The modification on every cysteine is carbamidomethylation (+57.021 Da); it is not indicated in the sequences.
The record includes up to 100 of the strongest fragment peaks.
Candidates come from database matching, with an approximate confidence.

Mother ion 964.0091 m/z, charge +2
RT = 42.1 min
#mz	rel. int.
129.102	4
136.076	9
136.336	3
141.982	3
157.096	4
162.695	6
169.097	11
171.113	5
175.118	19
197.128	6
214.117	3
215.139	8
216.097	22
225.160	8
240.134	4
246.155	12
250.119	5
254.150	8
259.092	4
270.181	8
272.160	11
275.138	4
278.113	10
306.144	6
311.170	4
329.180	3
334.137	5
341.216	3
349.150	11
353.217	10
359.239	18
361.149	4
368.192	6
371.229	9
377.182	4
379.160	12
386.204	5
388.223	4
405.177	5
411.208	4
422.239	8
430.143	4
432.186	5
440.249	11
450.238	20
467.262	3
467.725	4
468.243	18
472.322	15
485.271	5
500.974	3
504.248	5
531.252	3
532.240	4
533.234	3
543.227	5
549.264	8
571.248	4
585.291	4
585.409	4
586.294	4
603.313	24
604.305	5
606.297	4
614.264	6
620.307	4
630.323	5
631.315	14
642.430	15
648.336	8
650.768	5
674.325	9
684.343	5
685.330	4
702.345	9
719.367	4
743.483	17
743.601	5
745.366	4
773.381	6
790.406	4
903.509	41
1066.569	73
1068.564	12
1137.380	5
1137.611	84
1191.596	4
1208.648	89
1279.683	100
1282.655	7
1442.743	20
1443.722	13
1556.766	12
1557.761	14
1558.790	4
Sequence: VGLTNYAAAYCTGLLLAR (very high)
Mods: only the fixed ones | Calculated mass: 1926.0033 Da | Intensity explained: 73% | Backbone bonds with an ion: 16 of 17 | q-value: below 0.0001 | Protein: Large ribosomal subunit protein uL18 (RPL5, P46777) | Protein positions: 90-107 | Species: Homo sapiens | Neutral mass: 1926.004 Da
Annotated peaks:
  129.102 a(2)
  136.076 immonium Y
  157.096 b(2)
  171.113 int(GL)
  175.118 y(1)
  197.128 int(LT-H2O)
  214.117 int(AAA)
  215.139 int(LT)
  216.097 int(TN)
  246.155 y(2)
  250.119 int(NY-CO)
  254.150 int(GLT-H2O)
  270.181 b(3)
  272.160 int(GLT)
  278.113 int(NY)
  306.144 int(YAA)
  311.170 int(LTN-H2O)
  329.180 int(LTN)
  349.150 int(NYA)
  353.217 b(4)-H2O
  359.239 y(3)
  361.149 int(TNY-H2O)
  371.229 b(4)
  377.182 int(YAAA)
  379.160 int(TNY)
  386.204 int(GLTN)
  467.262 b(5)-H2O
  468.243 b(5)-NH3
  472.322 y(4)
  485.271 b(5)
  585.409 y(5)
  630.323 b(6)-H2O
  631.315 b(6)-NH3
  642.430 y(6)
  648.336 b(6)
  702.345 b(7)-NH3
  719.367 b(7)
  743.483 y(7)
  773.381 b(8)-NH3
  790.406 b(8)
  903.509 y(8)
  1066.569 y(9)
  1137.611 y(10)
  1208.648 y(11)
  1279.683 y(12)
  1442.743 y(13)
  1556.766 y(14)
  1557.761 y(14) isotope

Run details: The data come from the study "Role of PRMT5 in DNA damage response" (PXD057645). The sample comes from Homo sapiens. The study examines PRMT5, a symmetric arginine dimethyltransferase, and its interacting nuclear and mitochondrial proteins in human cells, and evaluates arginine methylation of these partners. Recorded for this sample: treatment: untreated. Protein cleavage by trypsin. Precursors were fragmented using HCD; instrument: Orbitrap Exploris 240.